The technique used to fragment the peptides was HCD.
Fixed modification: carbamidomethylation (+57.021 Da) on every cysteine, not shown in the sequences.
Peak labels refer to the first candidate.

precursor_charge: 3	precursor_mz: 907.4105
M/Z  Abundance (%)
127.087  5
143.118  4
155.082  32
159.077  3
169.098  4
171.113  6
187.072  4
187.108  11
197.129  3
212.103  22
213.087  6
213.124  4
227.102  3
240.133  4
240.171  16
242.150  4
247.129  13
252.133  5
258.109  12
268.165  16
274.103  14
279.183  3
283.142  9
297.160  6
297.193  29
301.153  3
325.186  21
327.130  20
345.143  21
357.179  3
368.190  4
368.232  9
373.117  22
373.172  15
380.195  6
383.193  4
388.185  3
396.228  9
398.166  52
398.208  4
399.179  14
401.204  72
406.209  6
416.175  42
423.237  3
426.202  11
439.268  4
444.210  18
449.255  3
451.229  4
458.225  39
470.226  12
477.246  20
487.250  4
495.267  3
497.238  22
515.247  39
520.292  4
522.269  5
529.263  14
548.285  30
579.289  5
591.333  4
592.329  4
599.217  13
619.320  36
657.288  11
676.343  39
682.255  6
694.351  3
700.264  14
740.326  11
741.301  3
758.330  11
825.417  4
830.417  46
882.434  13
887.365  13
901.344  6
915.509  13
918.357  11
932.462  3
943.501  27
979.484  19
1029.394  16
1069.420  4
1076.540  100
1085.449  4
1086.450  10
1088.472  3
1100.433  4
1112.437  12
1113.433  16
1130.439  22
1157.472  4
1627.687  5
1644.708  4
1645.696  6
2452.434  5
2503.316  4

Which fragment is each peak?
y2 at 247.129, y4 at 401.204, y5 at 458.225, y6 at 529.263, y10 at 825.417, y11 at 882.434, y12 at 979.484, y13 at 1076.540, b2 at 187.108, b4 at 373.172, b5 at 444.210, b6 at 515.247, b9 at 887.365, y4-18 at 383.193, b2-18 at 169.098, b3-18 at 240.133, b5-18 at 426.202, b6-18 at 497.238, a6 at 487.250, int GPG at 212.103, int PPG at 252.133, int ADA at 258.109, int PGI at 268.165, int SAD at 274.103, int GPGA at 283.142, int GPGI at 325.186, int SADA at 345.143, int PDC at 373.117, int PGPGA at 380.195, int PPGPG at 406.209, int PGPGAA at 451.229, int PPGPGA at 477.246, int PDCPE at 599.217, int PETSNQ at 657.288, int PDCPET at 700.264

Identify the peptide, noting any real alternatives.
VSADAAPDCPETSNQTPPGPGAAAGPGID
Chance of being right: 0.99

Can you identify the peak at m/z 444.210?
The peak at m/z 444.210 is b5: the first 5 residues (VSADA), charge 1+.

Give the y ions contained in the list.
y2, y4, y5, y6, y10, y11, y12 and y13.